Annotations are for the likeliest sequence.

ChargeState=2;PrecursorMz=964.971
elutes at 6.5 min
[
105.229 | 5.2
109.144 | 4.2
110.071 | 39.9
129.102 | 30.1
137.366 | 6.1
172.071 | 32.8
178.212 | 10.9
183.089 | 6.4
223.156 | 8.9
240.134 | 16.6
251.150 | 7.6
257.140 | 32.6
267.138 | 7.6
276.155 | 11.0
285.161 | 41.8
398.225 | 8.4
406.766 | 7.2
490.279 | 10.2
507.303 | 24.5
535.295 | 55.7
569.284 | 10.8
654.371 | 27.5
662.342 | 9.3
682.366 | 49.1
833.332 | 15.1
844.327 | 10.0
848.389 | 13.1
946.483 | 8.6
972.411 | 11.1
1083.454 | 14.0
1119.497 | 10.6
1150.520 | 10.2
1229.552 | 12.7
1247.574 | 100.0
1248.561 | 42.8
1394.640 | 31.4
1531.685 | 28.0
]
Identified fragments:
| m/z | ion |
|---|---|
| 276.155 | y2+ +EK |
| 1150.520 | y10+ |
| 1247.574 | y11+ +P |
| 1394.640 | y12+ +F |
| 172.071 | b2+ +GN |
| 535.295 | b5+ +LLH |
| 682.366 | b6+ +F |
| 129.102 | y1-H2O+ |
| 1229.552 | y11-H2O+ |
| 507.303 | a5+ |
| 654.371 | a6+ |
| 223.156 | LH-CO internal |
| 251.150 | LH internal |
| 110.071 | immonium H |
Candidate: GNLLHFPSSQGEEEKEK
Estimated confidence: near certain, 99%
PTMs: none
Formula: C83H129N23O30
Bonds covered: 5 of 16
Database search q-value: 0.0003

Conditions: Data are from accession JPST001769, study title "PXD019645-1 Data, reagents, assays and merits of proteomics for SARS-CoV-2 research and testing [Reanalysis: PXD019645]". The protein sample was treated with trypsin for digestion. Analysis was carried out on Orbitrap Fusion Lumos.